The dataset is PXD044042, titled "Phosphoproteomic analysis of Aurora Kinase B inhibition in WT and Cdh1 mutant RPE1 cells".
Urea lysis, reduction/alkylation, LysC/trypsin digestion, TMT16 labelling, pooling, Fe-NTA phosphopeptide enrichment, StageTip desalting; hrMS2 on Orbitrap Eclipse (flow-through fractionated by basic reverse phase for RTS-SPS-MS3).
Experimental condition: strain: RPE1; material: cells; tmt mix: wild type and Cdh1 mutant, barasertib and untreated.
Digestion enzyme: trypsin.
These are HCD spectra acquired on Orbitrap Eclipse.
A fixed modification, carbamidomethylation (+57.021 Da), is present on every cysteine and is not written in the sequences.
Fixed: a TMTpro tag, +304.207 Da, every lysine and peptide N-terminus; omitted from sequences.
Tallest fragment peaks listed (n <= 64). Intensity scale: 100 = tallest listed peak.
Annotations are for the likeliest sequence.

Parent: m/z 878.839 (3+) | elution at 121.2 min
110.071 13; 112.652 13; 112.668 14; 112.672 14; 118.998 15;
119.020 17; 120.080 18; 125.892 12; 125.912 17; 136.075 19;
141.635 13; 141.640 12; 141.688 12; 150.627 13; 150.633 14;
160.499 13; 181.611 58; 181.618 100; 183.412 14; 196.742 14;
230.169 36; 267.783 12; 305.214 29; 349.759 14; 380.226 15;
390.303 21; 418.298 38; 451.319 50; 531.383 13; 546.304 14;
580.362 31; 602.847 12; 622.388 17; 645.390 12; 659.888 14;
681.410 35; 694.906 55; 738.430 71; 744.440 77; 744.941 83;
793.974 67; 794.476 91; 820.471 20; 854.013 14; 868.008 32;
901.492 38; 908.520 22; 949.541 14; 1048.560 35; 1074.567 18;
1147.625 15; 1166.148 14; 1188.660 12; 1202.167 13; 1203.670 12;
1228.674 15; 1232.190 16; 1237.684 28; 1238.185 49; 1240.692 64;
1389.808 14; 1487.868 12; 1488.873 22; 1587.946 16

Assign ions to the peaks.
- 451.319: y1
- 580.362: y2
- 681.410: y3
- 738.430: y4
- 901.492: y5
- 1048.560: y6
- 1147.625: y7
- 418.298: b1
- 531.383: b2
- 820.471: b5
- 546.304: b7^2+
- 602.847: b8^2+
- 694.906: b10^2+
- 1487.868: b11
- 744.440: b11^2+
- 793.974: b12^2+
- 1074.567: b7-NH3
- 390.303: a1
- 120.080: F immonium
- 136.075: Y immonium
- 305.214: intact tag
- 744.941: b11^2+ iso1
- 794.476: b12^2+ iso1
- 1488.873: b11 iso1

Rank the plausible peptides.
IISSDRDLLAVVFYGTEK (99%)

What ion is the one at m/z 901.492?
m/z 901.492 is y5: the last 5 residues (YGTEK), charge 1+.

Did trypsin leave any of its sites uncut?
The sequence shows 1: after R6.

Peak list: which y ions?
y1, y2, y3, y4, y5, y6 and y7.